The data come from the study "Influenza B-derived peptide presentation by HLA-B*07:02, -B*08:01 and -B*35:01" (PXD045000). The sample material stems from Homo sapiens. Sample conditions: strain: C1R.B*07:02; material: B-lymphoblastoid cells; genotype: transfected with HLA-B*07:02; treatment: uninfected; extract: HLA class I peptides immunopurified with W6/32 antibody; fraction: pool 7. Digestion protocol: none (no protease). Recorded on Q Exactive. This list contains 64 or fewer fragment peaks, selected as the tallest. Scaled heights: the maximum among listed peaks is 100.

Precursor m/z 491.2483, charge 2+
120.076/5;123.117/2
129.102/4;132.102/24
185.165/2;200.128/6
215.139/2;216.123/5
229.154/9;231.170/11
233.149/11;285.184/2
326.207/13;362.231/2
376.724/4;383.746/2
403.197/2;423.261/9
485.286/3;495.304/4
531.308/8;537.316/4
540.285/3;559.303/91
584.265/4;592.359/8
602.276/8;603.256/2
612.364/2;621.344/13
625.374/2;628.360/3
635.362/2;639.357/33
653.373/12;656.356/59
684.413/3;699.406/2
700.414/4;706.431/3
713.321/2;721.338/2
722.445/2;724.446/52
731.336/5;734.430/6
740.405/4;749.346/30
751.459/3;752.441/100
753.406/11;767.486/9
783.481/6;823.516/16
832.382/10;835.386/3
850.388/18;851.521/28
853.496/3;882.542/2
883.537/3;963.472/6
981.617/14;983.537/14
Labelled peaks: 132.10: y_1; 233.15: y_2; 602.28: b_6; 749.35: b_7; 850.39: b_8; 215.14: y_2-18; 835.39: y_8-18; 584.27: b_6-18; 731.34: b_7-18; 832.38: b_8-18
Interpretation: KPSDSSFTL (90%)
Modified residues: none
Molecular formula: C43H68N10O16
Theoretical neutral mass: 980.4815 Da
Precursor mass error: +0.6 ppm
Matched intensity: 16%
Bond coverage: 3 of 8
Order taken from the database: K1-S6